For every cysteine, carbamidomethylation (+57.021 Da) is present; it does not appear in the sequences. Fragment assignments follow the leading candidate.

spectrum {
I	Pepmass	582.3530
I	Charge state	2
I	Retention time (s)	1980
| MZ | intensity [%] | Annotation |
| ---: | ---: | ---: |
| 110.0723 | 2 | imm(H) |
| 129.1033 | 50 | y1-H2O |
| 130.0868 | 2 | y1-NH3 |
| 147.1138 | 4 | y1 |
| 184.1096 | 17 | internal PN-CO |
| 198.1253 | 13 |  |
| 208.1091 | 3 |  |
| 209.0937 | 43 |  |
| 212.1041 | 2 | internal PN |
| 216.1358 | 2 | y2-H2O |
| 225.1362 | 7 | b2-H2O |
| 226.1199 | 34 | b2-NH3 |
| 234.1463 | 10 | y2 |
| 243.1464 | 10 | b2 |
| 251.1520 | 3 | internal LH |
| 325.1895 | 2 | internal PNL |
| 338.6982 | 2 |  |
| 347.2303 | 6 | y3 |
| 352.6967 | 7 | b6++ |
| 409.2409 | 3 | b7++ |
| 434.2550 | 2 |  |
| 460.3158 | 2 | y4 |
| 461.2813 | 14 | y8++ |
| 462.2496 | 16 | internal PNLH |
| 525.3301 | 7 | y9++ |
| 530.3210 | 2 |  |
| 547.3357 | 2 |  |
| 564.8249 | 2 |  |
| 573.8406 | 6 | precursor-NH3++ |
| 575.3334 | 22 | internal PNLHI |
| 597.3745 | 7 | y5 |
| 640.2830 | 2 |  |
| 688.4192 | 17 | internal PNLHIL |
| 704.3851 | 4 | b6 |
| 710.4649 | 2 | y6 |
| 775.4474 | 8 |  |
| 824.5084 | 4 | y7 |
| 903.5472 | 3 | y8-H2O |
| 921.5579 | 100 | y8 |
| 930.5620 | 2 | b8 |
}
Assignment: NKPNLHILSK
Posterior probability: 0.99
Formula: C52H90N16O14; Monoisotopic mass: 1162.6822 Da; Precursor error: +7.9 ppm; Matched intensity: 83%; Bond coverage: 9 of 9; Protein match: Microprocessor complex subunit DGCR8 (DGCR8, Q8WYQ5); Precursor neutral mass: 1162.691 Da; Order not fixed by the main ion series: none

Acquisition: This one is from Homo sapiens. Protein digestion was performed with trypsin. Method used for fragmentation: HCD.